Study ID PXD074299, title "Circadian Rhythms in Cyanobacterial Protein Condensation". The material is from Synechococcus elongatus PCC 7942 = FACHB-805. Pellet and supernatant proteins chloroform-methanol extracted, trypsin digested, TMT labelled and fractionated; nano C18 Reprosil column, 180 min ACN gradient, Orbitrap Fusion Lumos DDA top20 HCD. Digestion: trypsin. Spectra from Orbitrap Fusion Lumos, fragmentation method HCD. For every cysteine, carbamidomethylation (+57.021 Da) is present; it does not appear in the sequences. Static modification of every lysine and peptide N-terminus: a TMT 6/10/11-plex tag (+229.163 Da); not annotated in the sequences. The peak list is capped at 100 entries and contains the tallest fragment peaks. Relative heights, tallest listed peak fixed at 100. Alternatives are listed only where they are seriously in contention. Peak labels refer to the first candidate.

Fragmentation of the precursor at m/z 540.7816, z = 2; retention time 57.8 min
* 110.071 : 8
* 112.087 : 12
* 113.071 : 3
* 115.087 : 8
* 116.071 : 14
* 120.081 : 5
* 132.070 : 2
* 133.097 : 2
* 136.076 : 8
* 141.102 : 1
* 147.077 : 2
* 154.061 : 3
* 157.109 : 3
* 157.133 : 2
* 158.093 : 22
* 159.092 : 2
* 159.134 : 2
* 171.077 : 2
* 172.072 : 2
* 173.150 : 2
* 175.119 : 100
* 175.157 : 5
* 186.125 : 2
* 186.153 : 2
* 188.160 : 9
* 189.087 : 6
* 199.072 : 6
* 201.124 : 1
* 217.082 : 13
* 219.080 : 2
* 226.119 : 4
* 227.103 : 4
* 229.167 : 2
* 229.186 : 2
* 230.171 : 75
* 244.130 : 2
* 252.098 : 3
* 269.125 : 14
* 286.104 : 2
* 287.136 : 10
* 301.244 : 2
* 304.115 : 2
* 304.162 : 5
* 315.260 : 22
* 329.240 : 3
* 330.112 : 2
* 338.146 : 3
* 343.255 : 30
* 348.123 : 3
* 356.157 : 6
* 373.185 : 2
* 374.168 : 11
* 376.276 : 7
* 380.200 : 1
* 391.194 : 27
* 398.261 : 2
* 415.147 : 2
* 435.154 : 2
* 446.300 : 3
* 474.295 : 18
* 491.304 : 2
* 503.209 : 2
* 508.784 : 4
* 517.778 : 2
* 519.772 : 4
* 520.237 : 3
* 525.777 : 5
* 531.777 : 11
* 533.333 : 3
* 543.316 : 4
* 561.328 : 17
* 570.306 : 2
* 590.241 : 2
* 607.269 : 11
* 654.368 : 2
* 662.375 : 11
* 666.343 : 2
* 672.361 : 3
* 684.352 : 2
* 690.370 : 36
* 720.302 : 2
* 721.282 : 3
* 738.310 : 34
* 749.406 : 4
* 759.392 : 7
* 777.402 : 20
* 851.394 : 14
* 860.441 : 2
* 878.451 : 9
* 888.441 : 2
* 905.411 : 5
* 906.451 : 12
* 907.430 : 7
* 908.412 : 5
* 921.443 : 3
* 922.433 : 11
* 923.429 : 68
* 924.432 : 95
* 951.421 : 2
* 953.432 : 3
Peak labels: 175.119: y1; 304.162: y2; 391.194: y3; 520.237: y4; 607.269: y5; 738.310: y6; 343.255: b1; 474.295: b2; 561.328: b3; 690.370: b4; 777.402: b5; 906.451: b6; 157.109: y1-H2O; 158.093: y1-NH3; 287.136: y2-NH3; 373.185: y3-H2O; 374.168: y3-NH3; 503.209: y4-NH3; 590.241: y5-NH3; 720.302: y6-H2O; 721.282: y6-NH3; 543.316: b3-H2O; 672.361: b4-H2O; 759.392: b5-H2O; 888.441: b6-H2O; 315.260: a1; 446.300: a2; 533.333: a3; 662.375: a4; 749.406: a5; 878.451: a6; 531.777: p-H2O²⁺; 189.087: internal SE-CO; 199.072: internal SE-H2O; 217.082: internal SE; 219.080: internal MS; 286.104: internal SES-H2O; 304.115: internal SES; 330.112: internal MSE-H2O; 348.123: internal MSE; 435.154: internal MSES; 112.087: imm R-NH3; 230.171: cleaved tag
Matches: {"IMSESER": "99%"}
Calculated monoisotopic mass: 1079.5484 Da
Precursor mass error: +0.2 ppm
Explained intensity: 60%
Backbone bonds with an ion: 6 of 6
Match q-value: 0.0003
Measured neutral mass: 1079.549 Da
Stretches of unproven order: none